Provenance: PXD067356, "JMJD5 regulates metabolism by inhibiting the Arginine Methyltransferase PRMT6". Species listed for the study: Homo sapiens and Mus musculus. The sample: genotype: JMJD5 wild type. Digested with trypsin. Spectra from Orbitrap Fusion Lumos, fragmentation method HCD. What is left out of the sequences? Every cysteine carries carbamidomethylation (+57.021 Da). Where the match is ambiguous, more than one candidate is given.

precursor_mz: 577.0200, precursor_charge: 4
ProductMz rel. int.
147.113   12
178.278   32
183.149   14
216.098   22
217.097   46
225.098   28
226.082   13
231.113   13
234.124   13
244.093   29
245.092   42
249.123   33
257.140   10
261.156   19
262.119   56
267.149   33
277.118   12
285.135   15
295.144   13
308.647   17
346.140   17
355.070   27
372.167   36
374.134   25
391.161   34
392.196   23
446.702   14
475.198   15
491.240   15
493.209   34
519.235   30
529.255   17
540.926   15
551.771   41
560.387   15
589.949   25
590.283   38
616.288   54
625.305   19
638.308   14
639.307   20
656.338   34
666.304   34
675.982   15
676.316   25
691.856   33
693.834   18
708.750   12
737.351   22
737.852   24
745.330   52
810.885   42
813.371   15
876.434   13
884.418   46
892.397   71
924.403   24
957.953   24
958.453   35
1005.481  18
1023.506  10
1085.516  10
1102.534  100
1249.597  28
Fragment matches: 1102.534: y9, 892.397: y7, 262.119: b2, 616.288: y5, 745.330: y6, 884.418: y14²⁺, 245.092: b2-NH3, 810.885: y13²⁺, 551.771: y9²⁺, 590.283: y14³⁺ M+1, 372.167: FSH internal, 958.453: y15²⁺ M+1, 391.161: b3, 249.123: EF-CO internal, 267.149: FF-CO internal, 519.235: FFSH internal, 244.093: NE internal, 225.098: SH internal, 1249.597: y10, 374.134: b3-NH3, 589.949: y14³⁺, 957.953: y15²⁺, 737.852: y12²⁺ M+1, 392.196: y3, 216.098: NE-CO internal, 737.351: y12²⁺, 625.305: y10²⁺, 261.156: y2, 693.834: y11²⁺, 1005.481: y8, 529.255: y4, 308.647: y5²⁺, 540.926: y13³⁺, 285.135: HF internal, 446.702: y7²⁺, 226.082: NE-H2O internal, 234.124: a2, 295.144: FF internal, 277.118: EF internal, 147.113: y1, 1085.516: y9-NH3, 257.140: HF-CO internal
Best candidate: FNEFFFSHFPLFESHMNK, 0.99
Mods: none | Precursor error: +2.0 ppm | Share of listed intensity explained: 72% | Cleavages seen: 16 of 17 | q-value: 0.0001 | Precursor neutral mass: 2304.051 Da | Residues whose order the peaks leave open: F1-N2